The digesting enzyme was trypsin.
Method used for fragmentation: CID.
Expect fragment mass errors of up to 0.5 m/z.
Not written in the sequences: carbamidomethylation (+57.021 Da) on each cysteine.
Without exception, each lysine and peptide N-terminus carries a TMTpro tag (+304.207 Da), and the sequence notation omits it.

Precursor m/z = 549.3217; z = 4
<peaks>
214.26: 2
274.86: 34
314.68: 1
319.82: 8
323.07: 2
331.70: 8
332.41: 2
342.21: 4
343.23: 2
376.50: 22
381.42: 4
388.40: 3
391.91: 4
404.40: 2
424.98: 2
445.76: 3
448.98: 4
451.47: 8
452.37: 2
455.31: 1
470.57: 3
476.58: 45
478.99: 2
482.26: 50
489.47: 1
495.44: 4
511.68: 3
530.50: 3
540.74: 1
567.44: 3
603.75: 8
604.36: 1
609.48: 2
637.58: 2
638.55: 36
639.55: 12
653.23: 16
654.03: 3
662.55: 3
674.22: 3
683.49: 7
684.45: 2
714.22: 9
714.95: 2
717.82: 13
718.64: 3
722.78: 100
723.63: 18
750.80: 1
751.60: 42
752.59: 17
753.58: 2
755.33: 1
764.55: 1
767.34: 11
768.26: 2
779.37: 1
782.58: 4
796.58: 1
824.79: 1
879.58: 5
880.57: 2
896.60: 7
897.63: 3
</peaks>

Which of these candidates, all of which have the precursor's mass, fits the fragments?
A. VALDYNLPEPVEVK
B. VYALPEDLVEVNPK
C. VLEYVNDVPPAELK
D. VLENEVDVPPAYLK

VYALPEDLVEVNPK, listed as B. Matches (b and y ions) = 2 for A, 15 for B, 3 for C and 5 for D.

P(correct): 0.99
Ion assignments: {"y2²⁺": 274.86, "b3²⁺": 319.82, "a1 or b4²⁺": 376.50, "y1": 451.47, "y1 isotope": 452.37, "y6²⁺": 495.44, "y2-H2O": 530.50, "b2": 567.44, "b3": 638.55, "b3 isotope": 639.55, "b9²⁺": 653.23, "y3": 662.55, "y9²⁺": 674.22, "b10²⁺": 717.82, "y10²⁺": 722.78, "b4": 751.60, "b4 isotope": 752.59, "b11²⁺": 767.34}